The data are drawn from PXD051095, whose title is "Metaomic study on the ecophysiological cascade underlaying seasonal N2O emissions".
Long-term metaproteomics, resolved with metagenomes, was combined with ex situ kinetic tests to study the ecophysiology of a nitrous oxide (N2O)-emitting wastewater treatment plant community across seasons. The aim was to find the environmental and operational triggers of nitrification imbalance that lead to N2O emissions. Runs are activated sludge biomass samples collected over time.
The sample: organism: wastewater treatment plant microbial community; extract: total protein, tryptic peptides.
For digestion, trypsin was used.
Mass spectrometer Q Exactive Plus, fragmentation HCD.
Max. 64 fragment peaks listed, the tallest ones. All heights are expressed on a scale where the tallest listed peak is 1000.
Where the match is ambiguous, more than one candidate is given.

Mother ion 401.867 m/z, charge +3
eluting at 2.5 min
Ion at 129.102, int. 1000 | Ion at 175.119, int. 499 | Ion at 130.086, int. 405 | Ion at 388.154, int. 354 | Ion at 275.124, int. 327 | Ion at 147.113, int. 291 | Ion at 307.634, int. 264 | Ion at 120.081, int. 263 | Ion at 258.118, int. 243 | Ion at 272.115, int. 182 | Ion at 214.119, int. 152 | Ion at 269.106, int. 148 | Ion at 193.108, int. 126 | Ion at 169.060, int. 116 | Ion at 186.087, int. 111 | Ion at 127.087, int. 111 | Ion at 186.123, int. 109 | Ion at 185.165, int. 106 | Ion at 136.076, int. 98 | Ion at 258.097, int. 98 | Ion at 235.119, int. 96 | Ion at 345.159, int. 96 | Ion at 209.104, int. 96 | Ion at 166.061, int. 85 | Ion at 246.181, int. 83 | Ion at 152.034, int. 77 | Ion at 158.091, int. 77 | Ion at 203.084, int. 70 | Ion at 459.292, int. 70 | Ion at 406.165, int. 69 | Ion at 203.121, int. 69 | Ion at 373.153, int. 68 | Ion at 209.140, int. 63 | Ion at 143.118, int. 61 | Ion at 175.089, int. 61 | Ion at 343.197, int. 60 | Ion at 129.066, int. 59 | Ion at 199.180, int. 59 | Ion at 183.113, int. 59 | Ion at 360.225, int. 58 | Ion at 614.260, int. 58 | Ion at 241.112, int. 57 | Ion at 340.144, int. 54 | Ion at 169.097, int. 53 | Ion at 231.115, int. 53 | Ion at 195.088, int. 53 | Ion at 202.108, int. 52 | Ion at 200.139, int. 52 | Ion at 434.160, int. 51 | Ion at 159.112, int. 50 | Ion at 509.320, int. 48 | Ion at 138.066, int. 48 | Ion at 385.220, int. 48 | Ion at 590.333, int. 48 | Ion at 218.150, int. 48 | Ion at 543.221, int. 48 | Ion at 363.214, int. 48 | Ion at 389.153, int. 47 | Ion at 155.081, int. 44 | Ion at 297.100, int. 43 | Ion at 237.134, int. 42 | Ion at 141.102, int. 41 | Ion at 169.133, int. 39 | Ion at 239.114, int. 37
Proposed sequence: HHMHAMVNVK (0.99)
Chemical formula: C51H82N18O12S2
Bond coverage: 8 of 9
Fragment assignments: 129.102 y1-H2O; 130.086 y1-NH3; 138.066 b2^2+; 147.113 y1; 246.181 y2; 272.115 b4^2+; 275.124 b2; 307.634 b5^2+; 340.144 MHA internal; 343.197 y3-NH3; 345.159 MVN internal; 360.225 y3; 373.153 b6^2+; 388.154 b3-H2O; 406.165 b3; 459.292 y4; 543.221 b4; 590.333 y5; 614.260 b5